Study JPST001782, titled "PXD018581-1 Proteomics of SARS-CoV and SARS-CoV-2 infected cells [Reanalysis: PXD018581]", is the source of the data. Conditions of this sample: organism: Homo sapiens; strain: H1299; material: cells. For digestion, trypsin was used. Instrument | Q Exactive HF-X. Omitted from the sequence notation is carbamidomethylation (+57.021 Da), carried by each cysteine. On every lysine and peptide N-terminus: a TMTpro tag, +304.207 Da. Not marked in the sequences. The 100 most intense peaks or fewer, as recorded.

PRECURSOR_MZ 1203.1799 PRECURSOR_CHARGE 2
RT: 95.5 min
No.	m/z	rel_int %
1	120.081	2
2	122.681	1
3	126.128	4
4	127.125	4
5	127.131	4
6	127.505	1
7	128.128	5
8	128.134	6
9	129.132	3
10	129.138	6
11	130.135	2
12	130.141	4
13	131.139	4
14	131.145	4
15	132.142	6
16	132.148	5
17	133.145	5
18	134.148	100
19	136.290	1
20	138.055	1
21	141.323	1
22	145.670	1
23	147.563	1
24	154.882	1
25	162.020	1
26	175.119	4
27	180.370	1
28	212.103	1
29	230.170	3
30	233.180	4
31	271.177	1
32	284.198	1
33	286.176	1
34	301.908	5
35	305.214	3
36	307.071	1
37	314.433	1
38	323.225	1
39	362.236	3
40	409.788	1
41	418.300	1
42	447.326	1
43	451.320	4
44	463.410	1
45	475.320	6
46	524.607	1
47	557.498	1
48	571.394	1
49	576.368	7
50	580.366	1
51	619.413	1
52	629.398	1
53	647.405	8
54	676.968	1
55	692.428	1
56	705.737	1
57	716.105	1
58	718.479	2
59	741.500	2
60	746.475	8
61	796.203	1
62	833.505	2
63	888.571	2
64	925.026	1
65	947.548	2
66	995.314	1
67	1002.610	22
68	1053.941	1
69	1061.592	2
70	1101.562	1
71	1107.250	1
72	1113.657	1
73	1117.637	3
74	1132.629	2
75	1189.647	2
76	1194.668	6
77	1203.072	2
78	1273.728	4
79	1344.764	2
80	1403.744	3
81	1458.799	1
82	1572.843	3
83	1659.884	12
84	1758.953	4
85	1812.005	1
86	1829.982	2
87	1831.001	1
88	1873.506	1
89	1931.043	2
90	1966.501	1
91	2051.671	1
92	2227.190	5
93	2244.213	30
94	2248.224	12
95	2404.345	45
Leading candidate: GLTAVSNNAGVDNFGLGLLLR
Certainty: 99%
PTMs: only the fixed ones
Mass error: +2.2 ppm
Explained intensity: 66%
Bond coverage: 16 of 20
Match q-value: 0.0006
Neutral mass: 2404.345 Da
Annotation: 120.081 [Imm-F] | 126.128 [reporter ion] | 127.125 [reporter ion] | 127.131 [reporter ion] | 128.128 [reporter ion] | 128.134 [reporter ion] | 129.132 [reporter ion] | 129.138 [reporter ion] | 130.135 [reporter ion] | 130.141 [reporter ion] | 131.139 [reporter ion] | 131.145 [reporter ion] | 132.142 [reporter ion] | 132.148 [reporter ion] | 133.145 [reporter ion] | 134.148 [reporter ion] | 175.119 [y(1)] | 271.177 [y(2)-NH3] | 284.198 [internal LGL] | 286.176 [internal LTA] | 305.214 [cleaved tag] | 362.236 [b(1)] | 447.326 [a(2)] | 475.320 [b(2)] | 571.394 [y(5)] | 576.368 [b(3)] | 619.413 [a(4)] | 629.398 [b(4)-H2O] | 647.405 [b(4)] | 718.479 [a(5)] | 741.500 [y(7)] | 746.475 [b(5)] | 833.505 [b(6)] | 888.571 [y(8)] | 947.548 [b(7)] | 1002.610 [y(9)] | 1061.592 [b(8)] | 1117.637 [y(10)] | 1132.629 [b(9)] | 1189.647 [b(10)] | 1194.668 [precursor-NH3++] | 1273.728 [y(12)] | 1344.764 [y(13)] | 1403.744 [b(12)] | 1458.799 [y(14)] | 1572.843 [y(15)] | 1659.884 [y(16)] | 1758.953 [y(17)] | 1829.982 [y(18)] | 1931.043 [y(19)]